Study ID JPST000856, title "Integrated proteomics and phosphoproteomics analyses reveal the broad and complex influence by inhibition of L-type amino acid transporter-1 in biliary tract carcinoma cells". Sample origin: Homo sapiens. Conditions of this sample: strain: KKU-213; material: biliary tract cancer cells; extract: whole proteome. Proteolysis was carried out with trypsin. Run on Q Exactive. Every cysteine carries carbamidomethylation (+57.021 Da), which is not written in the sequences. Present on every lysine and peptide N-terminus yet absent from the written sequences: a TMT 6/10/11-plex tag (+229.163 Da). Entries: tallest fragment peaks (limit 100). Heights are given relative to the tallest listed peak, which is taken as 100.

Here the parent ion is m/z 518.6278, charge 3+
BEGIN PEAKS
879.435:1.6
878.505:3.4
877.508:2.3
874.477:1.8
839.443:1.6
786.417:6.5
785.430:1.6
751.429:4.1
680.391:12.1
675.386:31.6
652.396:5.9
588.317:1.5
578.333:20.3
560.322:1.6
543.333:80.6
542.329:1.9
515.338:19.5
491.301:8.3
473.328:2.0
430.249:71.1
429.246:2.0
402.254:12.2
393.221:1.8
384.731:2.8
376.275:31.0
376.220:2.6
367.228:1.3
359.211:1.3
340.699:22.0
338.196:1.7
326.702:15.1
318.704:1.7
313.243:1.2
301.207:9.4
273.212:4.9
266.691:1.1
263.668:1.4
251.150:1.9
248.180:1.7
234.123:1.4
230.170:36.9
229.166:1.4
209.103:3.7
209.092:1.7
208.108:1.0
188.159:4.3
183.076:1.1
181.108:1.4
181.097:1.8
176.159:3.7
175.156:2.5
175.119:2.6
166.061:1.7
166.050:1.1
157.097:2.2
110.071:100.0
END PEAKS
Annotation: 110.071 -> immonium H, 543.333 -> b3, 430.249 -> b2, 230.170 -> cleaved tag, 675.386 -> y4, 376.275 -> y1, 340.699 -> b4++, 578.333 -> y3, 515.338 -> a3, 402.254 -> a2, 680.391 -> b4, 301.207 -> b1, 491.301 -> y2, 786.417 -> y5-NH3, 652.396 -> a4, 273.212 -> a1, 751.429 -> b5, 209.103 -> internal-HA, 376.220 -> b5++, 251.150 -> internal-IH, 874.477 -> y6, 393.221 -> y5-H2O++, 338.196 -> y4++, 785.430 -> y5-H2O, 560.322 -> y3-H2O, 181.108 -> internal-HA-CO
Leading candidate: AEIHAQPSDK, probability 0.99
Modified residues: only the fixed ones
Formula: C62[13C]8H114N16[15N]2O21
Calculated mass: 1552.8615 Da
Mass error: +0.0 ppm
Backbone bonds with an ion: 9 of 9
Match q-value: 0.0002
Precursor neutral mass: 1552.862 Da